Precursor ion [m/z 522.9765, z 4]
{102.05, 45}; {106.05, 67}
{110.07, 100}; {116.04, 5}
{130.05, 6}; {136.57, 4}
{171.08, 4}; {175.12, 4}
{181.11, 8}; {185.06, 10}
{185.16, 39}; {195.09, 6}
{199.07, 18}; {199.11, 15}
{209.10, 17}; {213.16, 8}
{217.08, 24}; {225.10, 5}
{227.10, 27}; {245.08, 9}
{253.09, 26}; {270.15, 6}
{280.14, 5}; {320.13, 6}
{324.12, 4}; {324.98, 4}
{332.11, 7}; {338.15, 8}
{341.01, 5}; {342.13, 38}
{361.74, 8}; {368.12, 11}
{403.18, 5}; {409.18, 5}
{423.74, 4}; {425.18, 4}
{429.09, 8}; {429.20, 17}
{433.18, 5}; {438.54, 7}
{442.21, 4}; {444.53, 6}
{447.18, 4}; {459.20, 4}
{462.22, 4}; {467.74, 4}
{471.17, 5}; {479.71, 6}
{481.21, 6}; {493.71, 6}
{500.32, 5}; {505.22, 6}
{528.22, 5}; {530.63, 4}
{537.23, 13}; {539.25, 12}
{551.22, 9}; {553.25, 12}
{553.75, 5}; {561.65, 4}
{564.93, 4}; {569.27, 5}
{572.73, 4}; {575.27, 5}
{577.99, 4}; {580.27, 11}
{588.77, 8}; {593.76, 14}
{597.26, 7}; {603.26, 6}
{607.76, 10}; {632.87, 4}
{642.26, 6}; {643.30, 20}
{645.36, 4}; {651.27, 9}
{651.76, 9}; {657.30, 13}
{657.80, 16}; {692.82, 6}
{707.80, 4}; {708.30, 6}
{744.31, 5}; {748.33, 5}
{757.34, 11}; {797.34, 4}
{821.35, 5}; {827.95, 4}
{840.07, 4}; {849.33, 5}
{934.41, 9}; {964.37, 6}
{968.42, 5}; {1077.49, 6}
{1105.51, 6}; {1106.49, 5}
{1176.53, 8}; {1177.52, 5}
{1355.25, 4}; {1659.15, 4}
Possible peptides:
1. VLDHDHGHGHAHAEPEDES	99%
Modifications: none
Molecular formula: C86H121N29O33
Mass error: +4.2 ppm
Bonds covered: 9 of 18
Protein: Cobalamin import ATP-binding protein BtuD (JK351_15015, A0A8T5C5Y6)
Protein positions: 240-258
Measured neutral mass: 2087.877 Da
Fragment matches: 102.05 is imm(E); 106.05 is y1; 110.07 is imm(H); 185.16 is a2; 213.16 is b2; 217.08 is y2-H2O; 280.14 is int. AHA; 320.13 is int. HAE-H2O; 324.12 is int. PED-H2O; 332.11 is y3-H2O; 338.15 is int. HAE; 342.13 is int. PED; 368.12 is int. DHD; 403.18 is int. HGHA; 409.18 is int. AHAE; 438.54 is b12+++; 447.18 is int. HDHG; 462.22 is b13+++; 471.17 is int. EPED; 481.21 is int. LDHD; 505.22 is b14+++; 553.25 is b10++; 580.27 is b5; 588.77 is b11++; 657.30 is b12++; 657.80 is b12++ iso1; 692.82 is b13++; 748.33 is b14-H2O++; 757.34 is b14++; 968.42 is b9; 1105.51 is b10; 1176.53 is b11

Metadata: The biological source of the sample is Haloferax volcanii. The sample: material: cytoplasmic extract, nickel affinity eluate; extract: His6-tag co-affinity isolation, tryptic digest. The proteins underwent trypsin digestion. Fragment spectra were generated by HCD and measured on LTQ Orbitrap Velos.